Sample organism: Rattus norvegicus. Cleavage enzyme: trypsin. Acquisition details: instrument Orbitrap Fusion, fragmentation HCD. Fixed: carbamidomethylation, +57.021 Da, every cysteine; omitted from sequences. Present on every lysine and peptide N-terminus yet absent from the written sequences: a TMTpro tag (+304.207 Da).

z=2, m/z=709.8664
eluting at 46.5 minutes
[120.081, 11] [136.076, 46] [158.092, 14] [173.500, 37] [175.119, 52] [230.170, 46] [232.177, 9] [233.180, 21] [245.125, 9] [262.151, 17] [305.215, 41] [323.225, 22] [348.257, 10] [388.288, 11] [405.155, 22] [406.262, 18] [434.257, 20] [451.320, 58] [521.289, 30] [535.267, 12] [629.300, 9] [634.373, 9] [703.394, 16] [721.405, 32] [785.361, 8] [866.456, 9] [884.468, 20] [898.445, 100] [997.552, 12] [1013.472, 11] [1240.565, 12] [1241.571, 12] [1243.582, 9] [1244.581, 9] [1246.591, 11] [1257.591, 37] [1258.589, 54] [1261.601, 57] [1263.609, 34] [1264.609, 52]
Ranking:
- TDLSYLCSR (prob. 0.99)
PTMs: only the fixed ones
Error: -1.0 ppm
Protein: Phosphorylase b kinase regulatory subunit alpha, skeletal muscle isoform (Phka1, Q64649)
Organism: Rattus norvegicus
Assigned peaks: 898.45 [y7]; 175.12 [y1]; 136.08 [imm(Y)]; 305.22 [intact tag]; 721.41 [b4]; 521.29 [b2]; 405.16 [y3-17]; 884.47 [b5]; 406.26 [b1]; 262.15 [y2]; 703.39 [b4-18]; 158.09 [y1-17]; 535.27 [y4]; 997.55 [b6]; 1013.47 [y8]; 634.37 [b3]; 245.13 [y2-17]; 866.46 [b5-18]; 785.36 [y6]